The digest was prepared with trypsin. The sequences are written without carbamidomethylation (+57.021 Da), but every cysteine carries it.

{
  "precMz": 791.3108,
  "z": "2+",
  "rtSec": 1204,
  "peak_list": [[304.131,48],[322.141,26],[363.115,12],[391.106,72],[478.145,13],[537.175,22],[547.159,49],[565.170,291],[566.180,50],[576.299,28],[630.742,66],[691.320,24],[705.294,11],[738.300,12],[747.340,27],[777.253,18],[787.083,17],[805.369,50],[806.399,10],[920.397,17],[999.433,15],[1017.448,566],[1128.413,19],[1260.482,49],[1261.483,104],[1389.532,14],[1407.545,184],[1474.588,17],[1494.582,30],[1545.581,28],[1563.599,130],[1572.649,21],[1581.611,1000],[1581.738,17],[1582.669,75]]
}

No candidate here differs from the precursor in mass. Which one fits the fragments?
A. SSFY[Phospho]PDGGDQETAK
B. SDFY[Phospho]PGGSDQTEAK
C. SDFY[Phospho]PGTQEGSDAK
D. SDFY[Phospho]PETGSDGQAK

Candidate A, SSFY[Phospho]PDGGDQETAK. Matched b and y ions by option: 12 for A, 3 for B, 1 for C and 1 for D.

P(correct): 0.99
Marked peaks:
576.299	y5
691.320	y6
805.369	y8
920.397	y9
1017.448	y10
1260.482	y11
630.742	y11(2+)
1407.545	y12
1494.582	y13
322.141	b3
565.170	b4
777.253	b6
999.433	y10-18
1389.532	y12-18
304.131	b3-18
547.159	b4-18
537.175	a4
1581.611	prec
391.106	internal-FY[Phospho]